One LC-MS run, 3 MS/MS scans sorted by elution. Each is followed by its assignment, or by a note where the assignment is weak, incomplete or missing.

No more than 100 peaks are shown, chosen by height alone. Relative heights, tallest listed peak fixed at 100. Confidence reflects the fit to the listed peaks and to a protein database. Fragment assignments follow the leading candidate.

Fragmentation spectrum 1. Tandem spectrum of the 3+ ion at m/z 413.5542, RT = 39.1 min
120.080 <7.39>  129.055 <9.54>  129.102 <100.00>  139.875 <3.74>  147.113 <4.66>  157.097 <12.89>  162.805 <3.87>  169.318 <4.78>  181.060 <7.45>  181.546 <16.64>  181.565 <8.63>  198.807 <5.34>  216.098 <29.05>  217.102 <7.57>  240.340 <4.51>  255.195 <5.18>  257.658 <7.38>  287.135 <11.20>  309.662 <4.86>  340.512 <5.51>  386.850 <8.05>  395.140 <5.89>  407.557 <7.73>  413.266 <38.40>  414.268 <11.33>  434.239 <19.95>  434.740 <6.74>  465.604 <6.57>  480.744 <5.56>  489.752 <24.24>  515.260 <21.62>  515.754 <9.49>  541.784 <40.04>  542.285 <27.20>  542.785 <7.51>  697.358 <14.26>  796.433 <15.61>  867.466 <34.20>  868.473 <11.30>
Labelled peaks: 147.113 [y1 +K], 697.358 [y5], 796.433 [y6 +V], 867.466 [y7 +A], 434.239 [y7++], 541.784 [y9++ +SQ], 157.097 [b2 +GV], 489.752 [b9++], 480.744 [b9-H2O++], 129.102 [a2], 407.557 [precursor-H2O+++], 216.098 [int(SQ)], 287.135 [int(SQA)], 217.102 [int(SQ) isotope], 434.740 [y7++ isotope], 542.285 [y9++ isotope], 542.785 [y9++ 2nd isotope], 868.473 [y7 isotope]
Potential peptides:
1) GVSQAVEH(+57.02)INK	45%
2) GVSQAVE(+57.02)HINK	25%

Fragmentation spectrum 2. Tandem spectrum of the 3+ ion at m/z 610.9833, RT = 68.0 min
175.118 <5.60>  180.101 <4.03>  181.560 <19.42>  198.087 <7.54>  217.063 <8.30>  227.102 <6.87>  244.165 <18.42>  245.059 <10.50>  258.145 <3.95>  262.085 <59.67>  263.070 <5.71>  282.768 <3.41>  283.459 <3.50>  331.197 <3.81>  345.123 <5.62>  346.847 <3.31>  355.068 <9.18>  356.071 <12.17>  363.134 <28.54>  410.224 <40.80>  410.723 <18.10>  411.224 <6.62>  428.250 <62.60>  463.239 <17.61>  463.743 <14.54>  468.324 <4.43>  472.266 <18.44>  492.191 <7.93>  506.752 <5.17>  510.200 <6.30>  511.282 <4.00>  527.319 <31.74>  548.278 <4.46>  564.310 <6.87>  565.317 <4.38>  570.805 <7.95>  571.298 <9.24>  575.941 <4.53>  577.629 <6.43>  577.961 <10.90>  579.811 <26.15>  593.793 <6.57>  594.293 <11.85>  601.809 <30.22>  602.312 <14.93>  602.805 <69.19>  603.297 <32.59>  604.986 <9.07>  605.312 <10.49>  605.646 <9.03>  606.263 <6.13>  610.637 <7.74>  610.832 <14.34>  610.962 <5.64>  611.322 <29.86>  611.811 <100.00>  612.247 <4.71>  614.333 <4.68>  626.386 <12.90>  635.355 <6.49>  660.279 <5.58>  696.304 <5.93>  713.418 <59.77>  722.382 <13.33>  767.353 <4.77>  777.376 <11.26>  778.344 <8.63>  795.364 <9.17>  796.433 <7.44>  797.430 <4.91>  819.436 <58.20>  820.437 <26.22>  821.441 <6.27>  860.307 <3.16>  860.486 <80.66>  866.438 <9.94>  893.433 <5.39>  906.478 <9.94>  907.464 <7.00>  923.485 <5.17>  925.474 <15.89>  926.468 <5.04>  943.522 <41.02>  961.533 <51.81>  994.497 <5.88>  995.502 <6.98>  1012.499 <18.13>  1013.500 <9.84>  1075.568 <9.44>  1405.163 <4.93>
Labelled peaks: 175.118 [y1 +R], 564.310 [y4 +FLE], 635.355 [y5 +A], 722.382 [y6 +S], 819.436 [y7 +P], 410.224 [y7++], 906.478 [y8 +S], 796.433 [b8], 925.474 [b9 +E], 463.239 [b9++], 1012.499 [b10 +S], 506.752 [b10++], 511.282 [b5-NH3], 907.464 [b9-H2O], 994.497 [b10-H2O], 604.986 [precursor-H2O+++], 605.312 [precursor-NH3+++], 410.723 [y7++ isotope], 411.224 [y7++ 2nd isotope], 463.743 [b9++ isotope], 565.317 [y4 isotope], 605.646 [precursor-NH3+++ isotope], 797.430 [b8 isotope], 820.437 [y7 isotope], 821.441 [y7 2nd isotope], 995.502 [b10-H2O isotope], 1013.500 [b10 isotope]
Potential peptides:
1) KGITQGPNESPSAFLER	90%
Modifications: none
Intensity explained: 24%
Bonds covered: 7 of 16

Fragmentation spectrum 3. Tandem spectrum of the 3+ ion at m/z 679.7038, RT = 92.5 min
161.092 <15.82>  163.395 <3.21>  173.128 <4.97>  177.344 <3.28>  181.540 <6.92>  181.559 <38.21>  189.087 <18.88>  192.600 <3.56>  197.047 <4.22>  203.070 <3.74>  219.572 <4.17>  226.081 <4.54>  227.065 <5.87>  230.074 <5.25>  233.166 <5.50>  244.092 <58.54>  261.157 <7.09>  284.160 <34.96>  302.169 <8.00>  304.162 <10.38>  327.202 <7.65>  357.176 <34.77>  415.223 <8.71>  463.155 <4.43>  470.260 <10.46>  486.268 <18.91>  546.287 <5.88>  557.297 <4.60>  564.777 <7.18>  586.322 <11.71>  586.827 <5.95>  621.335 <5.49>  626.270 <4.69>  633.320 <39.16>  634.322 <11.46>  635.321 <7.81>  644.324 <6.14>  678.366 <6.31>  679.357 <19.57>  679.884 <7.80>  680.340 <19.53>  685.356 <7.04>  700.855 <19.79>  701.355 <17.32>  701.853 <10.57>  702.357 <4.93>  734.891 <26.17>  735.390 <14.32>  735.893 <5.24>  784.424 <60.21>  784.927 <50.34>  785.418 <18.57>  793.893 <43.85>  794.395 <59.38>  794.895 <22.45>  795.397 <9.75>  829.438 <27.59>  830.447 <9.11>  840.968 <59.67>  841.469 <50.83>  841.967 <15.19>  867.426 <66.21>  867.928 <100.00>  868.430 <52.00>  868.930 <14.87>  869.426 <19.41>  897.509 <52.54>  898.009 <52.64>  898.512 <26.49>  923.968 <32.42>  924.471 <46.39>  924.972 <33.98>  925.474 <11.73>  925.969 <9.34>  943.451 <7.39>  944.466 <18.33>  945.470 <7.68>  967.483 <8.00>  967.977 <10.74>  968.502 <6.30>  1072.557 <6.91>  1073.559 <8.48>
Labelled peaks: 261.157 [y2 +NK], 486.268 [y4 +PQ], 557.297 [y5 +A], 685.356 [y6 +Q], 943.451 [y8 +EE], 564.777 [y9++ +K(+57.02)], 621.335 [y10++ +L], 734.891 [y12++ +NL], 784.424 [y13++ +V], 840.968 [y14++ +I], 897.509 [y15++ +L], 244.092 [b2 +DQ], 357.176 [b3 +L], 470.260 [b4 +I], 226.081 [b2-H2O], 227.065 [b2-NH3], 327.202 [int(IVN)], 735.390 [y12++ isotope], 735.893 [y12++ 2nd isotope], 784.927 [y13++ isotope], 841.469 [y14++ isotope], 841.967 [y14++ 2nd isotope], 898.009 [y15++ isotope], 898.512 [y15++ 2nd isotope]
Potential peptides:
1) DQLIVNLLK(+57.02)EEQAPQNK	65%

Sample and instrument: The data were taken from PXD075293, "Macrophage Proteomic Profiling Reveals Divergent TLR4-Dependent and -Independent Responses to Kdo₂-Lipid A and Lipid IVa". The sample under study is from Mus musculus. Proteolytic enzyme: trypsin. Peptides were fragmented with HCD and the spectra were recorded on LTQ Orbitrap Elite.